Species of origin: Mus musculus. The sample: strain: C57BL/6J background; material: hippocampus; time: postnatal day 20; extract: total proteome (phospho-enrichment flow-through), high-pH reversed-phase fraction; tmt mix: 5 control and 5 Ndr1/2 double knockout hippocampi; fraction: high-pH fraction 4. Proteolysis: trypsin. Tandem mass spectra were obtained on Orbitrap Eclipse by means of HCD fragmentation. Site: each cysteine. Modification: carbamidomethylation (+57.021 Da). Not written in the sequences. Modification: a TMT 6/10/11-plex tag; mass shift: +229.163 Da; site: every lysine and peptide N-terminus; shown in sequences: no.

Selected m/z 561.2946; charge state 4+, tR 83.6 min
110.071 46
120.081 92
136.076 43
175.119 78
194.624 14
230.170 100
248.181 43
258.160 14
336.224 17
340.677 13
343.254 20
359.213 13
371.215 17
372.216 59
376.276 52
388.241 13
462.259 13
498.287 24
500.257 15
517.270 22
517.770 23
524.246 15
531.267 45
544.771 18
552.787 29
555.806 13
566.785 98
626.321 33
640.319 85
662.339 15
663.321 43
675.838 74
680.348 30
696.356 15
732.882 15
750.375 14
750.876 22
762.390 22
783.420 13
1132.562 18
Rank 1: ERLDGCTAFALVYEGRR (0.99)
Mods: only the fixed ones
Precursor mass error: -1.5 ppm
Intensity explained: 73%
Backbone bonds with an ion: 10 of 16
From protein: Bifunctional 3'-phosphoadenosine 5'-phosphosulfate synthase 1 (Papss1, Q60967)
Residues: 318-334
Labelled peaks:
110.071 46 ?
120.081 92 imm F
136.076 43 imm Y
175.119 78 y1
194.624 14 y3++
230.170 100 whole tag
248.181 43 ?
258.160 14 b2++
336.224 17 ?
340.677 13 y5++
343.254 20 ?
359.213 13 b1
371.215 17 y3-NH3
372.216 59 b4++
376.276 52 ?
388.241 13 y3
462.259 13 ?
498.287 24 b2-NH3
500.257 15 y4-NH3
517.270 22 ?
517.770 23 ?
524.246 15 ?
531.267 45 b7++
544.771 18 ?
552.787 29 ?
555.806 13 y9++
566.785 98 b8++
626.321 33 ?
640.319 85 b9++
662.339 15 y5-H2O
663.321 43 y5-NH3
675.838 74 b10++
680.348 30 y5
696.356 15 ?
732.882 15 ?
750.375 14 y13++
750.876 22 y13++ iso1
762.390 22 y6-NH3
783.420 13 b5-NH3
1132.562 18 b8